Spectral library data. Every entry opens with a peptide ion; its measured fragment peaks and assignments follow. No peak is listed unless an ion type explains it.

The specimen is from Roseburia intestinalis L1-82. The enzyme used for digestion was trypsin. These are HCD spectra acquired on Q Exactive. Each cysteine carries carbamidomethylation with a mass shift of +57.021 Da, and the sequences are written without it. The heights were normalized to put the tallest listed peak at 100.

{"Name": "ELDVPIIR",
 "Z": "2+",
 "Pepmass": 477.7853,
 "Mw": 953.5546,
 "peaks": {"70.066": [20.3, "Imm-P"], "72.081": [79.8, "Imm-V"], "84.045": [9.0, "Imm-E-H2O"], "86.097": [66.3, "Imm-L/I"], "88.040": [15.0, "Imm-D"], "102.055": [9.8, "a1"], "175.119": [21.4, "y1"], "183.149": [9.5, "PI-CO internal"], "197.128": [27.0, "VP internal"], "211.144": [8.7, "PI internal"], "215.139": [39.5, "a2"], "225.123": [20.7, "b2-H2O"], "243.134": [4.8, "b2"], "249.673": [16.0, "y4^2+"], "271.177": [5.8, "y2-NH3"], "288.203": [6.3, "y2"], "340.150": [20.9, "b3-H2O"], "358.160": [4.9, "b3"], "401.287": [5.7, "y3"], "481.313": [5.9, "y4-NH3"], "498.339": [100.0, "y4"], "597.408": [14.5, "y5"], "712.434": [26.8, "y6"]}}
Estimated probability: 99%

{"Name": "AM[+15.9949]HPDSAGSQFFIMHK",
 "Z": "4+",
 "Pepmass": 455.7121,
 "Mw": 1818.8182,
 "peaks": {"129.102": [36.8, "y1-H2O"], "130.086": [19.6, "y1-NH3"], "145.061": [15.8, "GS internal"], "147.113": [29.6, "y1"], "155.081": [25.5, "b2-CH4SO"], "159.076": [15.7, "SA internal"], "198.087": [16.9, "SQ-H2O internal"], "213.087": [13.5, "PD internal"], "216.098": [17.4, "SQ internal"], "241.111": [16.6, "MH-CO internal"], "266.161": [57.8, "y2-H2O"], "269.106": [65.4, "MH internal"], "284.171": [100.0, "y2"], "285.102": [14.1, "M[+15.9949]H internal"], "292.140": [26.0, "b3-CH4SO"], "356.138": [28.7, "b3"], "382.191": [21.0, "IMH internal"], "392.158": [16.1, "b8^2+"], "415.212": [59.6, "y3"], "426.668": [20.4, "b9-H2O^2+"], "435.182": [14.4, "b4-H2O"], "528.296": [57.1, "y4"], "655.249": [20.3, "b6"], "675.364": [61.0, "y5"], "783.308": [32.8, "b8"], "822.432": [29.5, "y6"], "852.330": [15.1, "b9-H2O"]}}
Estimated probability: 99%

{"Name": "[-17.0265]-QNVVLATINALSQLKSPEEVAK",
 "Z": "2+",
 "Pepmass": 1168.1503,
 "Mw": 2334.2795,
 "peaks": {"218.150": [9.3, "y2"], "268.166": [3.0, "LAT-H2O internal"], "286.176": [3.1, "LAT internal"], "297.156": [22.1, "a3"], "299.172": [3.7, "INA internal"], "317.218": [7.5, "y3"], "325.150": [56.3, "b3"], "329.182": [4.2, "TIN internal"], "356.145": [5.7, "PEE internal"], "396.224": [29.9, "a4"], "400.219": [4.4, "ATIN internal"], "424.219": [100.0, "b4"], "446.261": [5.7, "y4"], "455.212": [3.6, "PEEV internal"], "537.303": [49.2, "b5"], "608.340": [20.6, "b6"], "672.356": [20.5, "y6"], "691.377": [16.1, "b7-H2O"], "709.387": [6.8, "b7"], "759.388": [21.5, "y7"], "804.461": [11.9, "b8-H2O"], "887.483": [11.9, "y8"], "956.541": [3.7, "y18^2+"], "1000.567": [8.1, "y9"], "1007.553": [14.2, "b10"], "1111.603": [4.0, "y10-NH3"], "1128.628": [4.4, "y10"], "1215.657": [14.3, "y11"], "1328.743": [10.6, "y12"], "1399.779": [6.9, "y13"], "1496.804": [3.1, "y14-NH3"], "1513.822": [18.7, "y14"], "1626.905": [9.0, "y15"], "1663.936": [3.4, "b16"], "1727.956": [14.9, "y16"], "1798.990": [12.6, "y17"], "1912.081": [4.1, "y18"]}}
Estimated probability: 99%